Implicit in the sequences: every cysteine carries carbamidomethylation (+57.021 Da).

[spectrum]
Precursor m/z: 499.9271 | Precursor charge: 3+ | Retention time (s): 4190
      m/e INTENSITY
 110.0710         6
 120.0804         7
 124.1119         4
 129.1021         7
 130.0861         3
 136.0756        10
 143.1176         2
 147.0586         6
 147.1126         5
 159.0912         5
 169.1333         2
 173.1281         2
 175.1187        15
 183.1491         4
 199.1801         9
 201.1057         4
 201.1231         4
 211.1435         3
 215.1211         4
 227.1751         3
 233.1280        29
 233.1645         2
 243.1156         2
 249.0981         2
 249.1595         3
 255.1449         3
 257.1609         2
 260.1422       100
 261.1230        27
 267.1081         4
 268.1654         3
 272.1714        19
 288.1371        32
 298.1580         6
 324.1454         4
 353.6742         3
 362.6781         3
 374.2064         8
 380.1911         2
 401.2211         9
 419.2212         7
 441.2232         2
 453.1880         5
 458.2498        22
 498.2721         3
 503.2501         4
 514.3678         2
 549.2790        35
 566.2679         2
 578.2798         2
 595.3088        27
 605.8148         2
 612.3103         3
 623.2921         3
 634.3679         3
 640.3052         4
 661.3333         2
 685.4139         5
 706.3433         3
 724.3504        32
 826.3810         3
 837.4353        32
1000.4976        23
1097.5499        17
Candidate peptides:
1) (+43.01)-MLIPYIEHWPR (confidence 0.99)
PTMs: carbamylation on the N-terminus
Monoisotopic mass: 1496.7598 Da
Error: -0.2 ppm
Share of listed intensity explained: 88%
Precursor neutral mass: 1496.759 Da
Residues whose order the peaks leave open: M1-L2
Fragment annotation: 175.12 y1, 272.17 y2, 458.25 y3, 595.31 y4, 298.16 y4^2+, 724.35 y5, 362.68 y5^2+, 837.44 y6, 419.22 y6^2+, 1000.50 y7, 1097.55 y8, 549.28 y8^2+, 605.81 y9^2+, 288.14 b2, 401.22 b3, 498.27 b4, 661.33 b5, 255.14 y2-NH3, 441.22 y3-NH3, 578.28 y4-NH3, 706.34 y5-H2O, 353.67 y5-H2O^2+, 147.06 a1, 260.14 a2, 183.15 internal IP-CO, 199.18 internal LI-CO, 211.14 internal IP, 227.18 internal LI, 233.13 internal PY-CO, 249.10 internal EH-H2O, 261.12 internal PY, 267.11 internal EH, 324.15 internal HW, 374.21 internal IPY, 380.19 internal IEH, 453.19 internal EHW, 503.25 internal PYIE, 566.27 internal IEHW, 640.31 internal PYIEH, 826.38 internal PYIEHW, 110.07 Imm-H, 136.08 Imm-Y, 159.09 Imm-W

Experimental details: Sample origin: Homo sapiens. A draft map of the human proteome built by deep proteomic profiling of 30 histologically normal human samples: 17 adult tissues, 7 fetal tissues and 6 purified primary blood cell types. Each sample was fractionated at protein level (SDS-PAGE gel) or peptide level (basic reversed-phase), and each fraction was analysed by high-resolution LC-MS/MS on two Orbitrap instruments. Sample details: clinical group: histologically normal; time: adult; material: kidney; extract: SDS-PAGE gel protein fractionation; method: gel fractionation, LTQ Orbitrap Elite; fraction: 25. Proteins were proteolysed with trypsin. Fragmentation method: HCD.